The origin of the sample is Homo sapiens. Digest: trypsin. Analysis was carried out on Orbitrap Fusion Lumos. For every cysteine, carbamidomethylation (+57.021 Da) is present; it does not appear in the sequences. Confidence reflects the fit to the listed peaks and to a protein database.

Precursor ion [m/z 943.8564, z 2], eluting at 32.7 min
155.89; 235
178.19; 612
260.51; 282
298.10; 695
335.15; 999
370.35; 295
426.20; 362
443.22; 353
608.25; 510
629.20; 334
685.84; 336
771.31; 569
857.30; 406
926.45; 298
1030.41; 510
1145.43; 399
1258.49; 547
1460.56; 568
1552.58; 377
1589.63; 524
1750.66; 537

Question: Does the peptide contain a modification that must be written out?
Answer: The answer is no.

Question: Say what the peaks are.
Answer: 335.15 -> y2, 608.25 -> y5, 771.31 -> y6, 1030.41 -> y8, 1145.43 -> y9, 1460.56 -> y12, 1589.63 -> y13, 298.10 -> b2, 629.20 -> b5, 857.30 -> b7, 1552.58 -> b13

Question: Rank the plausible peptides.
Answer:
#1 HCESDLDCVYGTDCR	0.99

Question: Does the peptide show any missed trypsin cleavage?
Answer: Count: 0.

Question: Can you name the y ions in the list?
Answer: y2, y5, y6, y8, y9, y12 and y13.

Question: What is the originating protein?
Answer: Divergent protein kinase domain 1A (DIPK1A, Q5T7M9), residues 330 to 344.

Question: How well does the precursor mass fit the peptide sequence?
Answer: We calculate m/z 943.8587, so the error is -2.5 ppm.